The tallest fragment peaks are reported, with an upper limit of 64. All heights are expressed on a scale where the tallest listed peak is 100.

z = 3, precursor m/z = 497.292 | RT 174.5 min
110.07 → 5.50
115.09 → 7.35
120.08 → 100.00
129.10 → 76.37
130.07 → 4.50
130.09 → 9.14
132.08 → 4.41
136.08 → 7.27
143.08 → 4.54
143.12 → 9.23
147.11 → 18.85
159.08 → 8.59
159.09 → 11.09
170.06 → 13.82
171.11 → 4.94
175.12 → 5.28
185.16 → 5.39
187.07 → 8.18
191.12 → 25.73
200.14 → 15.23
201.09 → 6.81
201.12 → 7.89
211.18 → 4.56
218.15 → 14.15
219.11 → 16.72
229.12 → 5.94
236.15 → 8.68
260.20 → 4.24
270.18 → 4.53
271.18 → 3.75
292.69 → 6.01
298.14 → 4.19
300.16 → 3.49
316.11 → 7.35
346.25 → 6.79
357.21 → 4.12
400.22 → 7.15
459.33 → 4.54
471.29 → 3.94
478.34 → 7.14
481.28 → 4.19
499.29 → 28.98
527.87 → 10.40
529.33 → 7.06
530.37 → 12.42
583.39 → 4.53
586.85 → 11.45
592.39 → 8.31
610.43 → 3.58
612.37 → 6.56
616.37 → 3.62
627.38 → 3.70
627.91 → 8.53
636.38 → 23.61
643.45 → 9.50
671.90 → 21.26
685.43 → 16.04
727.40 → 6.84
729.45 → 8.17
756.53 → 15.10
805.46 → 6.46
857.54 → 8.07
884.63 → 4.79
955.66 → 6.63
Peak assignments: y1 at 147.11 | y2 at 260.20 | y5 at 616.37 | y6 at 729.45 | y7 at 857.54 | y9++ at 529.33 | y10++ at 586.85 | y11++ at 636.38 | y12++ at 671.90 | b2 at 219.11 | y1-H2O at 129.10 | y1-NH3 at 130.09 | y11-H2O++ at 627.38 | a2 at 191.12 | immonium F at 120.08
Likeliest peptide: FAVDTVKLENLIK [0.99]
PTMs: none
Elemental formula: C69H116N16O20
Matched intensity: 47%
Bonds covered: 9 of 12
Neutral mass: 1488.854 Da
Residues whose order the peaks leave open: T5-V6, E9-L11

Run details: The material is from Drosophila melanogaster. The sample: strain: S2R+; material: cells; genotype: control knockdown (lacZ dsRNA). Cleavage enzyme: trypsin. MS instrument: Q Exactive Plus | fragmentation: HCD.